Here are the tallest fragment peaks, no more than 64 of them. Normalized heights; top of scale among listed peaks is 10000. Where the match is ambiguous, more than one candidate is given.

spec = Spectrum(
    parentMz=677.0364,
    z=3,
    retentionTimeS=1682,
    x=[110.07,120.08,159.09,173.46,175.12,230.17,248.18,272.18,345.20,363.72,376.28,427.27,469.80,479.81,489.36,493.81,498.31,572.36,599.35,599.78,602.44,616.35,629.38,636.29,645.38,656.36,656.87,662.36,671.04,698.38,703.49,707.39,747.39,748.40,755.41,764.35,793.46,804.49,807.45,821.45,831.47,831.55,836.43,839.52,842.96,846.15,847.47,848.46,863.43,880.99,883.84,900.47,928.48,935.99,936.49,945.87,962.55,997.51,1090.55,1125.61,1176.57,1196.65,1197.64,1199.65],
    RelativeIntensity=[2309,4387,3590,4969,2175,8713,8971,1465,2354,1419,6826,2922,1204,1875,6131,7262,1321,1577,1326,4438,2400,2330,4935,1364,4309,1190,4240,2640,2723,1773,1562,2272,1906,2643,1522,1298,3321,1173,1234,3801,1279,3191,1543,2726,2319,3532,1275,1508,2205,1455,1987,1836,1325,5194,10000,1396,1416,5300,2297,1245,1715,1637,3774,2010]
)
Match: [+229.1629]-DASLMVTNDGATILK[+229.1629] and a sodium ion in place of a proton (+21.982 Da), position not fixed by the fragments
Est. probability: 0.90
Runners-up: n/a
Source protein: T-complex protein 1 subunit beta (CCT2, P78371) | Position in protein: 58-72 | Species: Homo sapiens
Peak labels: 230.17 -> intact tag; 345.20 -> b1; 376.28 -> y1; 489.36 -> y2; 602.44 -> y3; 616.35 -> b4; 671.04 -> parent-H2O 3+; 698.38 -> y11-H2O 2+; 703.49 -> y4; 707.39 -> y11 2+; 747.39 -> b5; 755.41 -> y12-NH3 2+; 807.45 -> y13 2+; 831.55 -> y6; 842.96 -> y14 2+

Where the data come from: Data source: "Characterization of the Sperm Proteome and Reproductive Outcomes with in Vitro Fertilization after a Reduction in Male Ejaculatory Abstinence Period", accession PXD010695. Organism: Homo sapiens. Sample conditions: material: sperm from semen; clinical group: normal. The proteins were cleaved with trypsin. The measurements used Orbitrap Fusion as the mass spectrometer and HCD for fragmentation.